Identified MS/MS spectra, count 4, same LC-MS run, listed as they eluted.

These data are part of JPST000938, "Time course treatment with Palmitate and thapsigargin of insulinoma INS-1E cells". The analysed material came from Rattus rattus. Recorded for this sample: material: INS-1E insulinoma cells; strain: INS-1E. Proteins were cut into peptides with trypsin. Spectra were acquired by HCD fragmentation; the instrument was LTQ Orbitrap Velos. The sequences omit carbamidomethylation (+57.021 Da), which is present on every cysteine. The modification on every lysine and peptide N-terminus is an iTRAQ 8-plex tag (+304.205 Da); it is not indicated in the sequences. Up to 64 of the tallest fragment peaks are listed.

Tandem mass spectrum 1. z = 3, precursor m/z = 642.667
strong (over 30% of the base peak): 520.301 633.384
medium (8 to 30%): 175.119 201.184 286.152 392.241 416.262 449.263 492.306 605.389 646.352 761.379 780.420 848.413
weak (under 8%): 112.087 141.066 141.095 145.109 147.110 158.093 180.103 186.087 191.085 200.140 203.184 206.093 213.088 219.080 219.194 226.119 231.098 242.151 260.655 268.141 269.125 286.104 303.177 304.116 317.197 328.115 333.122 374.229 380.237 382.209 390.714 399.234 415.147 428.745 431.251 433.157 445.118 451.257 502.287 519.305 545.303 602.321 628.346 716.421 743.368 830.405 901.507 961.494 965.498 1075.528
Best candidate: SGAIM(ox)ANLSDTEIQR (firm)
Modifications: oxidation on M5
Annotated peaks: immonium R-17 at 112.087, y(1)-17 at 158.093, y(1) at 175.119, internal AN at 186.087, internal M(ox)A-28 at 191.085, internal TE-18 at 213.088, internal M(ox)A at 219.080, internal TE at 231.098, internal IQ at 242.151, internal SDT-18 at 286.104, y(2)-17 at 286.152, y(2) at 303.177, internal SDT at 304.116, internal M(ox)AN at 333.122, b(1) at 392.241, y(3)-17 at 399.234, y(3) at 416.262, b(2)-18 at 431.251, internal SDTE at 433.157, b(2) at 449.263, a(3) at 492.306, b(3)-18 at 502.287, b(3) at 520.301, y(4) at 545.303, a(4) at 605.389, y(5)-18 at 628.346, b(4) at 633.384, y(5) at 646.352, b(5)-64 at 716.421, y(6)-18 at 743.368, y(6) at 761.379, b(5) at 780.420, y(7)-18 at 830.405, y(7) at 848.413, b(7)-64 at 901.507, y(8) at 961.494, b(7) at 965.498, y(9) at 1075.528

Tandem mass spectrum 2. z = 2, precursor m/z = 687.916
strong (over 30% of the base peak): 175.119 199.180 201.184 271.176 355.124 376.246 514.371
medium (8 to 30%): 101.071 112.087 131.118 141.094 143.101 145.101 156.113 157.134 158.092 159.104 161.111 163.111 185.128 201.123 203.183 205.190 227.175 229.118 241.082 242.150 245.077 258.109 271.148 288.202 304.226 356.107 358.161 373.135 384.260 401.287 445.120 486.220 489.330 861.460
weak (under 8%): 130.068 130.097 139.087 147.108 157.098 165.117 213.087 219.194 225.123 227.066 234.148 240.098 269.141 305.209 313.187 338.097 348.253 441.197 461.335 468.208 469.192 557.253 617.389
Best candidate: ALQEDILLR (firm)
Modifications: only the fixed ones
Annotated peaks: immonium Q at 101.071, immonium R-17 at 112.087, y(1)-17 at 158.092, y(1) at 175.119, y(2)-17 at 271.176, y(2) at 288.202, intact tag at 305.209, a(1) at 348.253, internal QED-18 at 355.124, internal EDI at 358.161, internal QED at 373.135, b(1) at 376.246, y(3)-17 at 384.260, y(3) at 401.287, a(2) at 461.335, internal LQED at 486.220, b(2) at 489.330, y(4) at 514.371, b(3) at 617.389, b(5) at 861.460

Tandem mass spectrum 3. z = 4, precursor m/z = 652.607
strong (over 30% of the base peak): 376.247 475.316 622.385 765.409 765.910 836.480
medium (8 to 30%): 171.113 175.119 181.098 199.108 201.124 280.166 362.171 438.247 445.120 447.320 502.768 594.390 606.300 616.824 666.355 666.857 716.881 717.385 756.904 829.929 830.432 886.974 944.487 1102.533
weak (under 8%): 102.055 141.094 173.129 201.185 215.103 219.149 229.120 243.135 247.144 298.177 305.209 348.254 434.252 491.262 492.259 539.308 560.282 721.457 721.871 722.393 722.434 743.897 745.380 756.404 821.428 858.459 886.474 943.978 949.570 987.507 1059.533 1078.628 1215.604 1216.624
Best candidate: AVFVDLEPTVIDEIRNGPYR (firm)
Modifications: only the fixed ones
Annotated peaks: immonium E at 102.055, internal PT-28 at 171.113, internal TV-28 at 173.129, y(1) at 175.119, internal PT-18 at 181.098, internal PT at 199.108, internal TV at 201.124, internal VD at 215.103, internal VF-28 at 219.149, internal DL at 229.120, internal LE at 243.135, internal VF at 247.144, internal PTV-18 at 280.166, internal PTV at 298.177, intact tag at 305.209, a(1) at 348.254, internal FVD at 362.171, b(1) at 376.247, y(7)^2 at 438.247, a(2) at 447.320, b(2) at 475.316, y(4) at 492.259, y(8)^2 at 502.768, y(9)^2 at 560.282, a(3) at 594.390, y(5) at 606.300, y(10)^2 at 616.824, b(3) at 622.385, y(11)^2 at 666.355, y(11)^2 M+1 at 666.857, y(12)^2 at 716.881, y(12)^2 M+1 at 717.385, b(4) at 721.457, y(6)-17 at 745.380, y(13)-18^2 at 756.404, y(13)-18^2 M+1 at 756.904, y(13)^2 at 765.409, y(13)^2 M+1 at 765.910, y(14)^2 at 829.929, y(14)^2 M+1 at 830.432, b(5) at 836.480, y(7)-17 at 858.459, y(15)^2 at 886.474, y(16)^2 at 943.978, b(6) at 949.570, y(8)-17 at 987.507, y(9)-17 at 1102.533, y(10)-17 at 1215.604, y(10)-17 M+1 at 1216.624

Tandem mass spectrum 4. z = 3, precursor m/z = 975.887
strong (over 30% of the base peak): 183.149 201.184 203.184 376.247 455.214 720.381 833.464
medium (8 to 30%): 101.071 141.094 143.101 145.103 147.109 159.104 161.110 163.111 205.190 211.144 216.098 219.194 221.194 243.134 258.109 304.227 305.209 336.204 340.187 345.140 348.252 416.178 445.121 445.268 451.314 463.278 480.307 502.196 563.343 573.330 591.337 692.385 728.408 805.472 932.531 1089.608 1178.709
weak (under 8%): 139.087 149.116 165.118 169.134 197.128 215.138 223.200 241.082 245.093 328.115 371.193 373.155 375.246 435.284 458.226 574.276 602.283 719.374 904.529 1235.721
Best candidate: ASQELVPIEDFITPVRFLDK (good)
Modifications: only the fixed ones
Annotated peaks: immonium Q at 101.071, intact tag at 305.209, internal PIE at 340.187, internal SQE at 345.140, a(1) at 348.252, internal QEL at 371.193, b(1) at 376.247, a(2) at 435.284, b(2)-18 at 445.268, y(1) at 451.314, internal PIED at 455.214, internal SQEL at 458.226, b(2) at 463.278, a(3) at 563.343, b(3)-18 at 573.330, b(3) at 591.337, internal PIEDF at 602.283, a(4) at 692.385, b(4) at 720.381, internal PVRFLD at 728.408, a(5) at 805.472, b(5) at 833.464, a(6) at 904.529, b(6) at 932.531, y(7) at 1178.709